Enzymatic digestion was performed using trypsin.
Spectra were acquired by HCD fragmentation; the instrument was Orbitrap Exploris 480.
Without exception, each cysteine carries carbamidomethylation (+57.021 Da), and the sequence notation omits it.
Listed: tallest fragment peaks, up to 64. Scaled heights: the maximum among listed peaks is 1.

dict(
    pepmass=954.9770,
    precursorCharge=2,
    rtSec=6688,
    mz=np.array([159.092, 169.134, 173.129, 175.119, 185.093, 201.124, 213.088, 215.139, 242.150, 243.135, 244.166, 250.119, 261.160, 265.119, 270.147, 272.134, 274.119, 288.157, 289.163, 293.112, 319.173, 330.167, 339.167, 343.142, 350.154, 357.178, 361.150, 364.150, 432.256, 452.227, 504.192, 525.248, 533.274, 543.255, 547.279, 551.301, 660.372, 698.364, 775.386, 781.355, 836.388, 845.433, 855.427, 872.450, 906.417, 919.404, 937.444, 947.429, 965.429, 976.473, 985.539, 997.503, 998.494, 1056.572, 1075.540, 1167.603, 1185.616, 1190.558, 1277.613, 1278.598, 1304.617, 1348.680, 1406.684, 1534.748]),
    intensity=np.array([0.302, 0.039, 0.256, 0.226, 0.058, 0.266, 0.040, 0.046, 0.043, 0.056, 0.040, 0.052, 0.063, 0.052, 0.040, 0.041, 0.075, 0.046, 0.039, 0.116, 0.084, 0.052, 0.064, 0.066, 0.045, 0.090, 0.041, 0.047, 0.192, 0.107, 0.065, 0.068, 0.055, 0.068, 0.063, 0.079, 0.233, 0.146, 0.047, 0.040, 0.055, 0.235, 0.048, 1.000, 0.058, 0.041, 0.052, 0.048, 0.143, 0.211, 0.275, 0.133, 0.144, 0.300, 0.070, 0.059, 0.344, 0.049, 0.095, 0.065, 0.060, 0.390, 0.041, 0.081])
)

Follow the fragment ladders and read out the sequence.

The neutral mass is 1907.939 Da for the 2+ precursor at m/z 954.9770.

y series | from C-terminus | start H2O + H+ (19.018):
y1 175.119: +156.101 = R
y3 319.173: +144.054 = tentatively G + S, order unknown
y4 432.256: +113.083 = L/I
y5 547.279: +115.023 = D
y6 660.372: +113.093 = L/I
y7 775.386: +115.014 = D
y8 872.450: +97.064 = P
y9 985.539: +113.089 = L/I
y10 1056.572: +71.033 = A
y11 1185.616: +129.044 = E
y12 1348.680: +163.064 = Y
y13 1534.748: +186.068 = W
From the end of the y ladder to the whole peptide (MH+): 374.20 = a stretch that the mass alone does not identify

b series, read from the N-terminus, starting from a proton (1.007):
b2 201.124: +200.117 = tentatively L/I + S, or T + V, order unknown
b3 288.157: +87.033 = S

Across the two ladders, b 288.157 to the complement of y 1534.748: 87.05 = S

That gives [200.117]SSWYEALPDLDL[144.054]R; these steps do not settle the rest. Any L could be I.

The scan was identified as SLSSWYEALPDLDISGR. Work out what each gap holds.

SL accounts for the 200.117 gap (calc. 200.116).
SG accounts for the 144.054 gap (calc. 144.053).
Calculated mass 1907.927 Da; observed 1907.939 Da.

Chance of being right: 90%
Peaks accounted for:
175.119,y1
319.173,y3
432.256,y4
547.279,y5
660.372,y6
775.386,y7
872.450,y8
985.539,y9
1056.572,y10
1185.616,y11
1348.680,y12
1534.748,y13
201.124,b2
288.157,b3
855.427,y8-NH3
1167.603,y11-H2O
270.147,b3-H2O
357.178,b4-H2O
543.255,b5-H2O
173.129,a2
185.093,internal-PD-CO
213.088,internal-PD
265.119,internal-YE-CO
274.119,internal-SW
293.112,internal-YE
343.142,internal-SSW-H2O
361.150,internal-SSW
364.150,internal-YEA
159.092,immonium W